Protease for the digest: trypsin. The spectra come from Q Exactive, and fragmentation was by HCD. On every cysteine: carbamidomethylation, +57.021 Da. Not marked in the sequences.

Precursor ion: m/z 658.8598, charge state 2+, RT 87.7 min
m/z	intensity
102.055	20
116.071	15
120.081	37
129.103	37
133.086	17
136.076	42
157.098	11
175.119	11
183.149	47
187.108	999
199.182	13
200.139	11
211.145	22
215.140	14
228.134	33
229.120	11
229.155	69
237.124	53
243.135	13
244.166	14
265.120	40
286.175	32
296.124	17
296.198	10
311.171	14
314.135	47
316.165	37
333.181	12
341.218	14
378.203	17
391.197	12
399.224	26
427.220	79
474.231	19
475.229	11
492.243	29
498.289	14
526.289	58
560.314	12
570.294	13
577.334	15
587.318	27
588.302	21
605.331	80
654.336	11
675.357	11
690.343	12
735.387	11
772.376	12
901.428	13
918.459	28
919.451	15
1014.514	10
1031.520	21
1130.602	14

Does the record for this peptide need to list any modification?
Negative.

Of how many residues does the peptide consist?
A total of 12 residues.

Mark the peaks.
y2	187.108
y3	286.175
b2	265.120
b3	378.203
b4	492.243
b5	605.331
b8	918.459
b9	1031.520
b10	1130.602
b4-H2O	474.231
b5-H2O	587.318
b5-NH3	588.302
b7-NH3	772.376
b8-NH3	901.428
b9-NH3	1014.514
a2	237.124
a5	577.334
internal LP-CO	183.149
internal LN-CO	200.139
internal LP	211.145
internal EI-CO	215.140
internal LN	228.134
internal EI	243.135
internal PSE-H2O	296.124
internal PSE	314.135
internal LNL	341.218
internal YLN	391.197
internal LPSE	427.220
internal PSEIV	526.289
imm E	102.055
imm Y	136.076

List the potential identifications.
TYLNLPSEIVPA
Confidence: 0.99

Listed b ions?
b2, b3, b4, b5, b8, b9 and b10.

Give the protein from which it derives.
Plectin/eS10 N-terminal domain-containing protein (AXG93_773s1910, A0A176WA08), residues 89 to 100.